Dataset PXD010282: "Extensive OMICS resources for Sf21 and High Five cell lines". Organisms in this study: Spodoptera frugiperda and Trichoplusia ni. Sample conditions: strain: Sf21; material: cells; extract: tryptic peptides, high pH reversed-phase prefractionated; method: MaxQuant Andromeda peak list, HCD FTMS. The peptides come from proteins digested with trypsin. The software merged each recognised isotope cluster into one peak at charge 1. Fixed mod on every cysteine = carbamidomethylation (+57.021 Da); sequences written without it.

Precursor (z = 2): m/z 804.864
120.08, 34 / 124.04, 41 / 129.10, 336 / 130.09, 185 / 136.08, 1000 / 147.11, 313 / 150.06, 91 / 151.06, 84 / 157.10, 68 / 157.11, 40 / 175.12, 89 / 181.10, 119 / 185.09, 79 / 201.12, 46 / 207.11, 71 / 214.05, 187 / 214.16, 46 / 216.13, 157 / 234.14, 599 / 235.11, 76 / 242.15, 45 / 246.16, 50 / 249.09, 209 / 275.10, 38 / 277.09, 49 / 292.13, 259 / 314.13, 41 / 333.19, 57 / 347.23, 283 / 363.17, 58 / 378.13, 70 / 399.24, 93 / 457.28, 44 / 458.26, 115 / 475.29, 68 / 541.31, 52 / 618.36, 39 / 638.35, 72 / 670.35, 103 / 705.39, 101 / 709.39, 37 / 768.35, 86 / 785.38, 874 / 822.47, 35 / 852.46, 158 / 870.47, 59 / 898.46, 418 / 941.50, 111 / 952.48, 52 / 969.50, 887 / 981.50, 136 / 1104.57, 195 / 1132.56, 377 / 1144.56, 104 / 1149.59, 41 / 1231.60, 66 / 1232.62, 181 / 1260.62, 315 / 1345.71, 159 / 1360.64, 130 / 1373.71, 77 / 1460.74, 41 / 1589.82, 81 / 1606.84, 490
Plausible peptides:
#1 TM[Oxidation]ESYEFSTALSAR	60%
#2 TM[Oxidation]ESYEFSTAISAR	40%
Leucine and isoleucine cannot be told apart here.
What each peak is, taking the likeliest candidate:
immonium F 120.08
immonium Y 136.08
y1-H2O 157.11
y1 175.12
b2-CH4SO 185.09
y2 246.16
b2 249.09
b3-CH4SO 314.13
y3 333.19
b3 378.13
y6 618.36
y7 705.39
y8 852.46
y9 981.50
y10 1144.56
y11 1231.60
y12 1360.64